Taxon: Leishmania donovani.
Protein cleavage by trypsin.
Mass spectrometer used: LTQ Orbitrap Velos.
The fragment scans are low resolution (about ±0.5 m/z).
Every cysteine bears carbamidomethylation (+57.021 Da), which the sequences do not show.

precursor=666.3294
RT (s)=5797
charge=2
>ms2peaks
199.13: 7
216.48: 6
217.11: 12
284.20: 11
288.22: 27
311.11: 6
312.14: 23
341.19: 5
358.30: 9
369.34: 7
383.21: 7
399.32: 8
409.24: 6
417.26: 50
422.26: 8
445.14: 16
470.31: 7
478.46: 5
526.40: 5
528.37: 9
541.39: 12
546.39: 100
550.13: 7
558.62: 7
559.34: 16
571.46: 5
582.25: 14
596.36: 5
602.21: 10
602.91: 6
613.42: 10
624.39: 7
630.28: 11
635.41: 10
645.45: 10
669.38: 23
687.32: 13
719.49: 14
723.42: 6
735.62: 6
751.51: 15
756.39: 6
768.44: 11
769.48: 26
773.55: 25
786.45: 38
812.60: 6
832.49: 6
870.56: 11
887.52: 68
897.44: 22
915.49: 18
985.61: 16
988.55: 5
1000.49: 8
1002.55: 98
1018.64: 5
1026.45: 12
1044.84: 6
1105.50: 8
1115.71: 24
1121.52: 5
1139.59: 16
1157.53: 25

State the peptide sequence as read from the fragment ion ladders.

Taking the precursor at m/z 666.3294 with its charge of 2+, we get a neutral mass of 1330.644 Da.

The y ions, taken from the C-terminus, build up from water plus a proton (19.018):
y2 288.22: +269.20 = a gap that may be L/I + R (this step gives no order)
y3 417.26: +129.04 = E
y4 546.39: +129.13 = E
y5 645.45: +99.06 = V
y6 773.55: +128.10 = K/Q
y7 887.52: +113.97 = N
y8 1002.55: +115.03 = D
y9 1115.71: +113.16 = L/I
Delta (MH+ - last y): 215.94 = a gap that may be D + T, or E + S (this step gives no order)

b ladder (N-terminus first), start = proton (1.007):
b2 217.11: +216.10 = a gap that may be D + T, or E + S (this step gives no order)
b4 445.14: +228.03 = a gap that may be D + L/I, or E + V, or M + P, or N + N (this step gives no order)
b5 559.34: +114.20 = N
b6 687.32: +127.98 = K/Q
b7 786.45: +99.13 = V
b8 915.49: +129.04 = E
b10 1157.53: +242.04 = a gap that may be E + L/I, or K/Q + N (this step gives no order)
From the last b ion to the whole peptide (MH+ - H2O): 156.11 = R

The complement of y 288.22 lies 113.09 from b 1157.53: L/I

These steps get as far as [216.10]LDN(K/Q)VEELR, leaving the gaps open. Read L as L or I.

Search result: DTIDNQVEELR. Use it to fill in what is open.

216.10 Da is DT, whose residues add up to 216.075.
The whole peptide comes to 1330.636 Da, against 1330.644 measured.

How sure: confident, 99%
Annotation:
ion	m/z
b(2)-H2O	199.13
b(2)	217.11
y(2)	288.22
b(3)-H2O	312.14
y(3)-H2O	399.32
y(3)	417.26
b(4)	445.14
y(4)-H2O	528.37
y(4)	546.39
b(5)	559.34
y(5)	645.45
b(6)-H2O	669.38
b(6)	687.32
y(6)-NH3	756.39
b(7)-H2O	768.44
b(7)-NH3	769.48
y(6)	773.55
b(7)	786.45
y(7)-NH3	870.56
y(7)	887.52
b(8)-H2O	897.44
b(8)	915.49
y(8)-NH3	985.61
y(8)	1002.55
b(9)-H2O	1026.45
y(9)	1115.71
b(10)-H2O	1139.59
b(10)	1157.53